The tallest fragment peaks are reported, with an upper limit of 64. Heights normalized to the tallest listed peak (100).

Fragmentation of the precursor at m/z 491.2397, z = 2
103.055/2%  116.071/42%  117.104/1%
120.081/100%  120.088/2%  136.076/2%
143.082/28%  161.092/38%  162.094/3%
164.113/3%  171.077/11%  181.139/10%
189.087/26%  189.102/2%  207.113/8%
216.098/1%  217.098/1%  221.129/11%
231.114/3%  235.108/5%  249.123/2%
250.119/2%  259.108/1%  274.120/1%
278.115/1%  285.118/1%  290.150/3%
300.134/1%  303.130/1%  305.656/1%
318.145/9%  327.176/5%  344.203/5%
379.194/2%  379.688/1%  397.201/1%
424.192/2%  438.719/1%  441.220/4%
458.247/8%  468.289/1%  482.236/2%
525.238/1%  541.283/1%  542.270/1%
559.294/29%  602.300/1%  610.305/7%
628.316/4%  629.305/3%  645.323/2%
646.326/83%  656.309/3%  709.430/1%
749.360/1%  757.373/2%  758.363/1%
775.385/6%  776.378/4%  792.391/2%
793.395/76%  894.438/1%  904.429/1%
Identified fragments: y1 (181.139) | y2 (344.203) | y3 (458.247) | y4 (559.294) | y5 (646.326) | y6 (793.395) | y6^2 (397.201) | y7 (894.438) | b2 (189.087) | y1-NH3 (164.113) | y2-NH3 (327.176) | y3-NH3 (441.220) | y4-H2O (541.283) | y4-NH3 (542.270) | y5-H2O (628.316) | y5-NH3 (629.305) | y6-H2O (775.385) | y7-H2O^2 (438.719) | b2-H2O (171.077) | b3-H2O (318.145) | a2 (161.092) | precursor-H2O^2 (482.236) | internal-FS-CO (207.113) | internal-TN (216.098) | internal-FS-H2O (217.098) | internal-TF-CO (221.129) | internal-TF-H2O (231.114) | internal-FS (235.108) | internal-TF (249.123) | internal-NY-CO (250.119) | internal-NY (278.115) | internal-STN-H2O (285.118) | internal-STN (303.130) | F immonium (120.081) | Y immonium (136.076) | a2 iso1 (162.094)
Best candidate: STFSTNYR[Label:13C(6)] [99%]
PTMs: a heavy SILAC label on R8 | Chemical formula: C36[13C]6H62N12O15 | Theoretical neutral mass: 980.4659 Da | Error: -1.1 ppm | Backbone bonds with an ion: 7 of 7 | Measured neutral mass: 980.465 Da

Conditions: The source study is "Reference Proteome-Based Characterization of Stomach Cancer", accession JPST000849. This sample is of Homo sapiens origin. Digestion: trypsin. Peptides were fragmented with HCD and the spectra were recorded on Q Exactive.